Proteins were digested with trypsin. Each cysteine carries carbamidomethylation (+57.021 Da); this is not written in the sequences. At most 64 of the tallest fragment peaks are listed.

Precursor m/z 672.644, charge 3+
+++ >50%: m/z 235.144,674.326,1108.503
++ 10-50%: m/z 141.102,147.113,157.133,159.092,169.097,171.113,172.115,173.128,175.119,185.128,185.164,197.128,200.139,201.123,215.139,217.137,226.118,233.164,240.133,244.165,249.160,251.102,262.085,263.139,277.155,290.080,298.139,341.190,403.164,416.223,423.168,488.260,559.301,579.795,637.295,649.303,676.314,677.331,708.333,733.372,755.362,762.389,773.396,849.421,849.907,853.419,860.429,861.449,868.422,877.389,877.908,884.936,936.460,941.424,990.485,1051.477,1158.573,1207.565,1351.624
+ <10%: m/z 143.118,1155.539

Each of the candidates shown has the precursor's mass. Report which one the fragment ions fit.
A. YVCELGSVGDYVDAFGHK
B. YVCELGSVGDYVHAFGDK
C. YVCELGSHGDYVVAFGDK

YVCELGSVGDYVDAFGHK, candidate A.

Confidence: confident, 99%
Peak labels: y1 (147.11); y3 (341.19); y4 (488.26); y5 (559.30); y6 (674.33); y7 (773.40); y8 (936.46); y9 (1051.48); y10 (1108.50); y11 (1207.57); y13 (1351.62); y13 2+ (676.31); y16 2+ (877.39); b2 (263.14); b3 (423.17); a2 (235.14); int CEL (403.16)